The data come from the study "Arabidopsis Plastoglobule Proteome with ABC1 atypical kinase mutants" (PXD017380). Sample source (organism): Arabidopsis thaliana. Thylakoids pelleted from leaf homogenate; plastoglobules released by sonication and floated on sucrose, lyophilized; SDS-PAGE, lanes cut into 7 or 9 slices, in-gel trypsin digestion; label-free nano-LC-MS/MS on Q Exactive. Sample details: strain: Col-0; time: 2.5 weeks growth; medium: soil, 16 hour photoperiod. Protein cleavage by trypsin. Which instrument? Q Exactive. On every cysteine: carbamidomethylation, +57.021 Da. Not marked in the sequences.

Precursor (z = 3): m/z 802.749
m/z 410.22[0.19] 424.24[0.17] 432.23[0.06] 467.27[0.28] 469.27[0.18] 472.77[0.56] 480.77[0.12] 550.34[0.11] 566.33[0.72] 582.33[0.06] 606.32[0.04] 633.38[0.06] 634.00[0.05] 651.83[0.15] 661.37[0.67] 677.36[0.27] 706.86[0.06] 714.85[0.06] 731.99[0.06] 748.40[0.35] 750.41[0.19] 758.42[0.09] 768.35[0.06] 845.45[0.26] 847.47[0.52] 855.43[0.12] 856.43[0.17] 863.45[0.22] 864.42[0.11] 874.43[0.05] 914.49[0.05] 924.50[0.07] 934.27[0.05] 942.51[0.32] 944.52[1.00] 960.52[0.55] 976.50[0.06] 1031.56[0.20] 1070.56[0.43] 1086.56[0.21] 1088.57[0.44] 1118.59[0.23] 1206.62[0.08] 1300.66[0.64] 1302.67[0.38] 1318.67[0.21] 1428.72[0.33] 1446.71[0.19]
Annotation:
mz,ion
469.27,y4
566.33,y5
750.41,y7
847.47,y8
424.24,y8^2
944.52,y9
472.77,y9^2
1031.56,y10
1118.59,y11
1318.67,y13
1446.71,y14
864.42,y17^2
960.52,b9
480.77,b9^2
1088.57,b10
1300.66,y13-18
1428.72,y14-18
714.85,y14-18^2
855.43,y17-18^2
661.37,b6-18
758.42,b7-18
942.51,b9-18
1070.56,b10-18
550.34,int PQKPV
Assignment: EPQKPVPPSQP[Oxidation]SSSPPPSPPPQK [0.40]
Neutral mass: 2405.225 Da